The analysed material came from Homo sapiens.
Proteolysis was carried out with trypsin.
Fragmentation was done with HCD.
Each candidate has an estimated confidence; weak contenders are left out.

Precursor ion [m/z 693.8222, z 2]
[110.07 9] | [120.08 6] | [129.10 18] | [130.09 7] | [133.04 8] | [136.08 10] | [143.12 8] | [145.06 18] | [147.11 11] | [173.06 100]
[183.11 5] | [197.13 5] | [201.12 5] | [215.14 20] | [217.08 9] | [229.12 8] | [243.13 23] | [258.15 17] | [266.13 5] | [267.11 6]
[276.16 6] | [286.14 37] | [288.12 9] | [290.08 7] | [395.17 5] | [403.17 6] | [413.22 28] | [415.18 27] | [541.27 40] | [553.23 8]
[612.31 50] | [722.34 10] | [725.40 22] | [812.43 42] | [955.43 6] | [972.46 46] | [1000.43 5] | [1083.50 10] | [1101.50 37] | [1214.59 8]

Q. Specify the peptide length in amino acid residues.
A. Number of residues: 12.

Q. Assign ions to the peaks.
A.
  110.07 imm(H)
  129.10 y1-H2O+
  130.09 y1-NH3+
  133.04 imm(C(cam))
  145.06 a1+
  147.11 y1+
  173.06 b1+
  183.11 internal SI-H2O
  201.12 internal SI
  215.14 internal IE-CO
  243.13 internal IE
  258.15 a2+
  266.13 internal GAH
  267.11 internal HE
  276.16 y2+
  286.14 b2+
  290.08 internal EC[+57.0215]
  395.17 internal GAHE
  403.17 internal IEC[+57.0215]
  413.22 y3+
  415.18 b3+
  541.27 y5+
  612.31 y6+
  725.40 y7+
  812.43 y8+
  955.43 y9-NH3+
  972.46 y9+
  1083.50 y10-H2O+
  1101.50 y10+
  1214.59 y11+

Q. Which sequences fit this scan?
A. [+43.0058]-EIEC[+57.0215]SIAGAHEK (99%)